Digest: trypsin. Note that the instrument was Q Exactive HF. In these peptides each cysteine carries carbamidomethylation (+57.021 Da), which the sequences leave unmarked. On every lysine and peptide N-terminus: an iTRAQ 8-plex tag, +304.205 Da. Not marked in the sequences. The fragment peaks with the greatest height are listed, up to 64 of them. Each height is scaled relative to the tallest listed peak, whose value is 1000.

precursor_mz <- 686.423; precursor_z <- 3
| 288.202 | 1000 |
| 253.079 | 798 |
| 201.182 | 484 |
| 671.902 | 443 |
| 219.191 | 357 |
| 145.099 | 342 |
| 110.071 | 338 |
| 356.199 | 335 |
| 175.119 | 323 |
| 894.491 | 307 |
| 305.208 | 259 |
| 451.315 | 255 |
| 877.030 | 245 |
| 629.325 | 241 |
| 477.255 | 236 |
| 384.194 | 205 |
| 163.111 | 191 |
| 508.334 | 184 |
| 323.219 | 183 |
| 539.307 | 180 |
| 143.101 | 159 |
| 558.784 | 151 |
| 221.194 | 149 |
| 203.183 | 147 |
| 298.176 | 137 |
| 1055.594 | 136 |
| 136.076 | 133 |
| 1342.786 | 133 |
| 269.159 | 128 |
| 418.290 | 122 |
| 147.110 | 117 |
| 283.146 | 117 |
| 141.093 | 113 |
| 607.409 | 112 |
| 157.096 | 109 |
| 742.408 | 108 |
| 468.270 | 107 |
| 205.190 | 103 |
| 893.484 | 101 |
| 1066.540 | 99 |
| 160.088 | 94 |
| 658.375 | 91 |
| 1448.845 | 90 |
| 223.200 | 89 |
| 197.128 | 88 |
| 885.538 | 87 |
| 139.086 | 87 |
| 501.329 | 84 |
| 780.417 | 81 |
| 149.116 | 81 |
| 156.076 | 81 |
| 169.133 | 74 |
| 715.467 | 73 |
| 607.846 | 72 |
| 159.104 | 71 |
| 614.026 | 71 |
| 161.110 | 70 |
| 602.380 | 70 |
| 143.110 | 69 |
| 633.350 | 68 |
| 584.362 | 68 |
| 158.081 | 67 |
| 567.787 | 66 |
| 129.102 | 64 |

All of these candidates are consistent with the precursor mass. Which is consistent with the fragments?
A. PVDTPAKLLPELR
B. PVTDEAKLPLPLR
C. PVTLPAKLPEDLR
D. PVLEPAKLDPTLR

C, PVTLPAKLPEDLR.

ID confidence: 99%
Identified fragments: y1 +R at 175.119 | y2 +L at 288.202 | y5 +PED at 629.325 | y6 +L at 742.408 | y9 +PAK at 1342.786 | y9^2+ at 671.902 | b2 +PV at 501.329 | b3 +T at 602.380 | b4 +L at 715.467 | b11^2+ at 885.538